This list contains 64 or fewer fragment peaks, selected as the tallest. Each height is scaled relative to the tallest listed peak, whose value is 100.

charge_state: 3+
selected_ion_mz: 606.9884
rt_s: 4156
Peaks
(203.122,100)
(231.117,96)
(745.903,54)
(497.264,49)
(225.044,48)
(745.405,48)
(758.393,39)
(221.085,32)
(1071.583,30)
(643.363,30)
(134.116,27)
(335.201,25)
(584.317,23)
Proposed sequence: MVVPGTYTIVDHAIFR
P(correct): 0.90
Formula: C84H131N21O22S
Calculated mass: 1817.9498 Da
Backbone bonds with an ion: 5 of 15
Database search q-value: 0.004
Source protein: Copper-containing nitrite reductase (AO090012000170, Q2UDH5)
Protein positions: 401-416
Organism: Aspergillus oryzae
Measured neutral mass: 1817.943 Da
Annotated peaks: 203.122 is a2, 231.117 is b2, 745.903 is y13 2+ M+1, 497.264 is y13 3+, 745.405 is y13 2+, 758.393 is y6, 1071.583 is y9, 643.363 is y5

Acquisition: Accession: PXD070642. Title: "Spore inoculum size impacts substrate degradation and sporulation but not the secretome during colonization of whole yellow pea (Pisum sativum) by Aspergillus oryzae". Organisms in this study: Lathyrus oleraceus and Aspergillus oryzae RIB40. Sample conditions: material: aqueous extract of colonized pea; time: 7 days; medium: whole yellow pea (solid-state fermentation). Enzyme: trypsin. Measured on Orbitrap Exploris 480.